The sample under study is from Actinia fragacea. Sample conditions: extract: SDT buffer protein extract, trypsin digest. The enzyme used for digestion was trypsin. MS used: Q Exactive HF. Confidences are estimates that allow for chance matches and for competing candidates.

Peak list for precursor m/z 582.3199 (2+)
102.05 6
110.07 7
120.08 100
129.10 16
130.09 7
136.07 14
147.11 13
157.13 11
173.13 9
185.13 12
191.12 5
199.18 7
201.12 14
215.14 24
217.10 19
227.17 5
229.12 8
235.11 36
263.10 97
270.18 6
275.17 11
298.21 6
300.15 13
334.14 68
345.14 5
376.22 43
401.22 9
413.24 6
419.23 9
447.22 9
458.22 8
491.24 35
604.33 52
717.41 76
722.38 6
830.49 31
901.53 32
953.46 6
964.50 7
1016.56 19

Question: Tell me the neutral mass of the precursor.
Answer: Using (m/z − 1.00728) × 2, the mass is 1162.625 Da.

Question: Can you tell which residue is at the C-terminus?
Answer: That is lysine (K).

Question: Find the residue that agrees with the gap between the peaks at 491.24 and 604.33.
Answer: The interval measures 113.09 and matches leucine or isoleucine (L/I), residue mass 113.08.

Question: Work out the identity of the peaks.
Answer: [(147.11, "y1 +K"), (275.17, "y3 +GA"), (376.22, "y4 +T"), (491.24, "y5 +D"), (604.33, "y6 +I"), (717.41, "y7 +L"), (830.49, "y8 +L"), (901.53, "y9 +A"), (1016.56, "y10 +D"), (263.10, "b2 +FD"), (334.14, "b3 +A"), (447.22, "b4 +L"), (129.10, "y1-H2O"), (130.09, "y1-NH3"), (201.12, "y2-NH3"), (235.11, "a2"), (419.23, "a4"), (157.13, "internal AL-CO"), (185.13, "internal AL"), (199.18, "internal LL-CO"), (227.17, "internal LL"), (229.12, "internal ID"), (298.21, "internal ALL"), (300.15, "internal DAL"), (345.14, "internal DTGA"), (413.24, "internal DALL"), (120.08, "Imm-F")]

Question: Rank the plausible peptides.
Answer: FDALLIDTGAK, probability 0.99

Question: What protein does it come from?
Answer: Guanine deaminase (LOC116302311, A0A6P8IKI4, Actinia tenebrosa), residues 392 to 402.